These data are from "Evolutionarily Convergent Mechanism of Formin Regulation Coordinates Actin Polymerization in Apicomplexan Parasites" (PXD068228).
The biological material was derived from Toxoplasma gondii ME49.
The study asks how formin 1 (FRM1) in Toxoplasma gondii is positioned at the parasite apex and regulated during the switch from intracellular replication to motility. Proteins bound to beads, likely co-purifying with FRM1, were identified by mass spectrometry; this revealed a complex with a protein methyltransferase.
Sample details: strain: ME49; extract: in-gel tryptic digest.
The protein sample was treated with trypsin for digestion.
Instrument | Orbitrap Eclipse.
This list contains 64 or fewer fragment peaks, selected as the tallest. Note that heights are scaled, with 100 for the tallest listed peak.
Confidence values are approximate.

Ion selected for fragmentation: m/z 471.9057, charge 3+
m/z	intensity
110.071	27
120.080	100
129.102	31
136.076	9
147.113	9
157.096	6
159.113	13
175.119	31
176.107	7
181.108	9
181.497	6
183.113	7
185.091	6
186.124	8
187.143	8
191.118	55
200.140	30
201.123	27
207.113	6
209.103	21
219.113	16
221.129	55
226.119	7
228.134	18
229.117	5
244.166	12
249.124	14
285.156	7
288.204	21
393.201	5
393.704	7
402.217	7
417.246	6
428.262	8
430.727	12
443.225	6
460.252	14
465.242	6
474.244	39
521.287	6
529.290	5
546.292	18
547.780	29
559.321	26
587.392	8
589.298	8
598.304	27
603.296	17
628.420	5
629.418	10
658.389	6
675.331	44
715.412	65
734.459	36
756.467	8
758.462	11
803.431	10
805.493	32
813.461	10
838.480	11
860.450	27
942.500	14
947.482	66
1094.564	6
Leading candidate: AFTFSGKEEELR, 99%
Formula: C63H96N16O21 | Calculated monoisotopic mass: 1412.6936 Da | Error: +1.2 ppm | Explained intensity: 52% | Bond coverage: 10 of 11 | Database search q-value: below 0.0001 | Measured neutral mass: 1412.695 Da
What each peak is:
110.071	27	?
120.080	100	imm(F)
129.102	31	?
136.076	9	?
147.113	9	?
157.096	6	?
159.113	13	?
175.119	31	y1
176.107	7	?
181.108	9	?
181.497	6	?
183.113	7	?
185.091	6	?
186.124	8	int(GK)
187.143	8	?
191.118	55	a2
200.140	30	?
201.123	27	?
207.113	6	?
209.103	21	?
219.113	16	b2
221.129	55	int(FT-CO)
226.119	7	?
228.134	18	?
229.117	5	?
244.166	12	?
249.124	14	int(FT)
285.156	7	?
288.204	21	y2
393.201	5	?
393.704	7	y6-NH3²⁺
402.217	7	y6²⁺
417.246	6	y3
428.262	8	?
430.727	12	y7²⁺
443.225	6	?
460.252	14	?
465.242	6	y8-H2O²⁺
474.244	39	y8²⁺
521.287	6	?
529.290	5	?
546.292	18	y4
547.780	29	y9²⁺
559.321	26	?
587.392	8	?
589.298	8	y10-H2O²⁺
598.304	27	y10²⁺
603.296	17	?
628.420	5	?
629.418	10	?
658.389	6	?
675.331	44	y5
715.412	65	?
734.459	36	?
756.467	8	?
758.462	11	?
803.431	10	y6
805.493	32	?
813.461	10	?
838.480	11	?
860.450	27	y7
942.500	14	?
947.482	66	y8
1094.564	6	y9